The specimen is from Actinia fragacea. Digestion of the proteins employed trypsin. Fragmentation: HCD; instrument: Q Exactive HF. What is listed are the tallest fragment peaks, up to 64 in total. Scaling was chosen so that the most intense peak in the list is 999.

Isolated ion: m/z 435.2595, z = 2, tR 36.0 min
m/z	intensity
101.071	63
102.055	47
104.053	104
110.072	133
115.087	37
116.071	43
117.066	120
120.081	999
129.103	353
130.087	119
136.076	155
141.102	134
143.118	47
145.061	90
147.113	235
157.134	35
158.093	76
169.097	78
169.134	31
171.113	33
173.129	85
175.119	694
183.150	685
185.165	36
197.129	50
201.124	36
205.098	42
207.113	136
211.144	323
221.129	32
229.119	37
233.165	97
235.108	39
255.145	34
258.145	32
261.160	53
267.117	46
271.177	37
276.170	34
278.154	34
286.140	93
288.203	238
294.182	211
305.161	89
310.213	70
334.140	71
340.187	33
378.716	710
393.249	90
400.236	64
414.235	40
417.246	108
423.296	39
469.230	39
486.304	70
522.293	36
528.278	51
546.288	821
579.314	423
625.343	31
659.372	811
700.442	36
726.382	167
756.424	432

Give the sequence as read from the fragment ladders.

Precursor at m/z 435.2595 and 2+, hence neutral mass 868.504 Da.

y-ion series, C-terminus onward, starting at 19.018 (water plus a proton):
y1 175.119: +156.101 = R
y2 288.203: +113.084 = L/I
y3 417.246: +129.043 = E
y4 546.288: +129.042 = E
y5 659.372: +113.084 = L/I
y6 756.424: +97.052 = P
Delta (MH+ - last y): 113.09 = L/I

The peptide assignment is LPIEELR, for which the calculated mass is 868.502 Da. The masses do not tell L from I, so that choice is not read from the ladders.

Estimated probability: 0.99
Assigned peaks: 102.055: Imm-E, 158.093: y1-NH3, 175.119: y1, 183.150: a2, 211.144: b2, 271.177: y2-NH3, 288.203: y2, 340.187: int(PIE), 378.716: y6(2+), 417.246: y3, 469.230: int(PIEE), 528.278: y4-H2O, 546.288: y4, 659.372: y5, 756.424: y6